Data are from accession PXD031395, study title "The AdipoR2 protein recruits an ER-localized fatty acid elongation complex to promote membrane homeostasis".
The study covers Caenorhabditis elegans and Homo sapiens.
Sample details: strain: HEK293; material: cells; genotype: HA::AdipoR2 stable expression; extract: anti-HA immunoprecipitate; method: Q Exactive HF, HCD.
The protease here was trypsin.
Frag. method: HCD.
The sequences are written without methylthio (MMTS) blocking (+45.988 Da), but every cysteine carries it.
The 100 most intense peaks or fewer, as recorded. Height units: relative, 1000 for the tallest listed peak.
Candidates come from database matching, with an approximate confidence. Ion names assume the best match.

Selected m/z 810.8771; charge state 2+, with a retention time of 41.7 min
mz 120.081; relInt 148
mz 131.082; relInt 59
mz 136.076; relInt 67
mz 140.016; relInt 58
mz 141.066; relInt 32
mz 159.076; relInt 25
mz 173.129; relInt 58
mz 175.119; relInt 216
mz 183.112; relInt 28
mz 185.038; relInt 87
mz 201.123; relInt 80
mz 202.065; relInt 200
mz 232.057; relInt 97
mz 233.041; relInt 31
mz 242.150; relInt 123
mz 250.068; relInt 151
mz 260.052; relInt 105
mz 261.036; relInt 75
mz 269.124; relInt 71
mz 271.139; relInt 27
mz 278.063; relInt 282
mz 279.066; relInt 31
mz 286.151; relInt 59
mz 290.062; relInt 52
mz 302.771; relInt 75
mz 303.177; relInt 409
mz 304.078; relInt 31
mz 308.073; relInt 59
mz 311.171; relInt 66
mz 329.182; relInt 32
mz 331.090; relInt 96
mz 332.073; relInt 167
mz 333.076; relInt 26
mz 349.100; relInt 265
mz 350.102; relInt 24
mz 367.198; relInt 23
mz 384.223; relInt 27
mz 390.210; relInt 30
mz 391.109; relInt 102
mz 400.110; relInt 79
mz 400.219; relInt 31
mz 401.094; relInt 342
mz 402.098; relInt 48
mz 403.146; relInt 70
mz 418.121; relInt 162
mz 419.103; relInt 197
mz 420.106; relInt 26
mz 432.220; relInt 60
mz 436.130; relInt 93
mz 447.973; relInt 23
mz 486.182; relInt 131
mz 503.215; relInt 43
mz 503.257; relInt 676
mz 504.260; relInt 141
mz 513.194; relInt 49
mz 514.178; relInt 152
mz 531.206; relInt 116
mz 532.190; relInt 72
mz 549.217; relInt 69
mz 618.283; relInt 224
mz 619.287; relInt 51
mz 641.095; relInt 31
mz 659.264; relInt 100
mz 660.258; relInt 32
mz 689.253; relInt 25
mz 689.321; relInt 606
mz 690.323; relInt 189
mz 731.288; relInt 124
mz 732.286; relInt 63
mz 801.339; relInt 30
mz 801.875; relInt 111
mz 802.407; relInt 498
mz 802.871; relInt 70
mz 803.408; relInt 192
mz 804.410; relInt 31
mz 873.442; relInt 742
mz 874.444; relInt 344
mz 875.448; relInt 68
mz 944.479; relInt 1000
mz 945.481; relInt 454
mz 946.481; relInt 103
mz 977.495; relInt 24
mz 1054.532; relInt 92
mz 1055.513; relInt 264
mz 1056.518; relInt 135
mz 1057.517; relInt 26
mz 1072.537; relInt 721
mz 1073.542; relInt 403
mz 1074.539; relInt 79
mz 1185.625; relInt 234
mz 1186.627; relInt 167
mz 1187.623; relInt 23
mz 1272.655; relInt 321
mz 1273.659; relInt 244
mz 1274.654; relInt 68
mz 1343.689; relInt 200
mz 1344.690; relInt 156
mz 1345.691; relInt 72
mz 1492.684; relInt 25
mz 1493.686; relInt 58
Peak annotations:
944.48  y9
873.44  y8
1072.54  y10
503.26  y4
689.32  y6
802.41  y7
945.48  y9+i
303.18  y2
1073.54  y10+i
874.44  y8+i
1272.66  y12
278.06  b2
349.10  b3
1055.51  y10-17
1273.66  y12+i
1185.63  y11
618.28  y5
175.12  y1
1343.69  y13
419.10  b4-17
803.41  y7+i
690.32  y6+i
332.07  b3-17
1186.63  y11+i
418.12  b4-18
1344.69  y13+i
250.07  a2
504.26  y4+i
1056.52  y10-17+i
731.29  b7-17
242.15  LQ internal
531.21  b5-18
801.88  parent-18^2
260.05  b2-18
946.48  y9+2i
659.26  b6-18
331.09  b3-18
436.13  b4
1054.53  y10-18
201.12  SL internal
1074.54  y10+2i
261.04  b2-17
532.19  b5-17
1345.69  y13+2i
549.22  b5
1274.65  y12+2i
875.45  y8+2i
311.17  SLQ-18 internal
732.29  b7-17+i
432.22  y3
131.08  AS-28 internal
308.07  CAS internal
286.15  y2-17
173.13  SL-28 internal
290.06  CAS-18 internal
619.29  y5+i
329.18  SLQ internal
141.07  AS-18 internal
804.41  y7+2i
400.22  ASLQ internal
279.07  b2+i
801.34  b8-18
183.11  SL-18 internal
271.14  QAA internal
384.22  LQAA internal
333.08  b3-17+i
420.11  b4-17+i
1057.52  y10-17+2i
1492.68  y14
159.08  AS internal
350.10  b3+i
1187.62  y11+2i
Suggested sequence: QCASLQAAIADAEQR (99%)
Molecular formula: C64H109N21O24S2 | Protein match: Keratin, type II cytoskeletal 6C (KRT6C, P48668) | Position in protein: 401-415 | Organism: Homo sapiens